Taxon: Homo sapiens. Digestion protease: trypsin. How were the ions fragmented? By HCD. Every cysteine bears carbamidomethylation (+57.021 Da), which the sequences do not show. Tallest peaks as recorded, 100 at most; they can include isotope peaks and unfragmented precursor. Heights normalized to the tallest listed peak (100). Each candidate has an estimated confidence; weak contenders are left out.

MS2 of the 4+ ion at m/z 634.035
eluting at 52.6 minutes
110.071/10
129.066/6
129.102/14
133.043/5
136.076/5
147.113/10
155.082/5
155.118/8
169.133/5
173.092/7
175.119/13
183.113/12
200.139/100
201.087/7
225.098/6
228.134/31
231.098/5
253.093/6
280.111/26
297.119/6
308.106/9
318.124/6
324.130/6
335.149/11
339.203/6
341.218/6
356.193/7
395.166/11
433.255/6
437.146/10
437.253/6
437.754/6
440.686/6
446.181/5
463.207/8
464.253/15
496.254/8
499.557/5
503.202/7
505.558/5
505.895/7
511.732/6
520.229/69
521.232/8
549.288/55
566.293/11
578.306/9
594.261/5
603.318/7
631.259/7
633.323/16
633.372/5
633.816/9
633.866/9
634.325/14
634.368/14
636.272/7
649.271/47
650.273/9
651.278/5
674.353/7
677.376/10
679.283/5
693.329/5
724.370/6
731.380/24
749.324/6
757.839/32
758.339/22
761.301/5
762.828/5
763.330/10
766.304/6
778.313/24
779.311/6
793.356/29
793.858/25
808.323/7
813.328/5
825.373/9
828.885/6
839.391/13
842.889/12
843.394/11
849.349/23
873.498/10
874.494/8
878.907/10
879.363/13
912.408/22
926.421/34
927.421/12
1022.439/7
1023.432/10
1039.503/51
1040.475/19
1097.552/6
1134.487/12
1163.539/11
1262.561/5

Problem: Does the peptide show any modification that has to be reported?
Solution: Yes. To report: deamidation on Q17.

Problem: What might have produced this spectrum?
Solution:
#1 CFEKNEAIQAAHDAVAQ[+0.9840]EGQCR - 99%

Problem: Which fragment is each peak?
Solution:
mz,ion
520.23,y4
649.27,y5
757.84,b13^2
793.36,b14^2
280.11,a2
793.86,b14^2 13C
778.31,y6
849.35,y7
758.34,b13^2 13C
1040.48,y19-17^2
175.12,y1
879.36,b7
842.89,b15^2
1134.49,y10
843.39,b15^2 13C
335.15,y2
395.17,int(AAHD)
110.07,imm. H
437.15,b3
308.11,b2
650.27,y5 13C
521.23,y4 13C
463.21,y3
631.26,y5-18
503.20,y4-17
808.32,b6
636.27,y11^2
505.90,b13^3 13C
324.13,int(AHD)
318.12,y2-17
749.32,b13-17^2
779.31,y6 13C
446.18,y3-17
762.83,y14-17^2
651.28,y5 13C2
133.04,a1
505.56,b13^3
679.28,b5